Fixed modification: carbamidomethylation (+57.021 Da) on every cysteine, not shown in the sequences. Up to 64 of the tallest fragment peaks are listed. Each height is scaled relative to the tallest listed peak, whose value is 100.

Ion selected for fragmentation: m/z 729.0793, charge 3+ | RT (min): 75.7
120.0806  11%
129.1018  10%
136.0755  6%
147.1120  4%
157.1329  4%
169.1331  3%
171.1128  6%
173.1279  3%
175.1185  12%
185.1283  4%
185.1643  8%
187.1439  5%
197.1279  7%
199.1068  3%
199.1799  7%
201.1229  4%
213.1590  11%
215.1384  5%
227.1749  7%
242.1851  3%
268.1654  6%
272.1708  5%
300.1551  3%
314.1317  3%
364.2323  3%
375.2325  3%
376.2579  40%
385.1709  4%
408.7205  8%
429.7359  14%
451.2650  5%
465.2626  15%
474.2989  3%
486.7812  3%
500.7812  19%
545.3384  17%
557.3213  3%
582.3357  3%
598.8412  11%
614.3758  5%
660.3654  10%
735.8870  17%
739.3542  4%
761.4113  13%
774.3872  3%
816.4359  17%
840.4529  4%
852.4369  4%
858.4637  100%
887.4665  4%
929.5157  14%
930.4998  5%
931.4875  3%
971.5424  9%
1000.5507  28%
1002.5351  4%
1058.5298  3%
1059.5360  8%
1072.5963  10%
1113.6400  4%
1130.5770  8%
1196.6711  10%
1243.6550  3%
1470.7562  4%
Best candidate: LLHHLSDLALTLPTDAVSIR
Posterior probability: 99%
Calculated monoisotopic mass: 2184.2267 Da
Precursor mass error: -4.8 ppm
Explained intensity: 68%
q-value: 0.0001
Protein's organism: Mus musculus
Fragment matches:
mz,ion
157.1329,LA-28 internal
171.1128,AV internal
173.1279,LS-28 internal
175.1185,y1
185.1283,LA internal
187.1439,LT-28 internal
197.1279,LT-18 internal
199.1068,PT internal
199.1799,a2
201.1229,LS internal
215.1384,LT internal
227.1749,b2
300.1551,DLA internal
314.1317,PTD internal
364.2323,b3
375.2325,y3
385.1709,PTDA internal
408.7205,b7^2
429.7359,y8^2
465.2626,b8^2
474.2989,y4
500.7812,b9^2
545.3384,y5
557.3213,b10^2
598.8412,b11-18^2
614.3758,b5
660.3654,y6
761.4113,y7
816.4359,b7
840.4529,y8-18
858.4637,y8
929.5157,b8
971.5424,y9
1000.5507,b9
1072.5963,y10
1113.6400,b10
1196.6711,b11-18

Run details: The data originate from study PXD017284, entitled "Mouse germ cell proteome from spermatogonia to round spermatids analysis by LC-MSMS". Species sampled: Mus musculus. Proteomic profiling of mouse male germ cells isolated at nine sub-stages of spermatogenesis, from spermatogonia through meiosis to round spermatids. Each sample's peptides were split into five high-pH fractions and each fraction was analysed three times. Sample details: material: male germ cells; fraction: fraction 5. Digest: trypsin. Fragmentation was carried out by HCD, with Q Exactive HF as the instrument.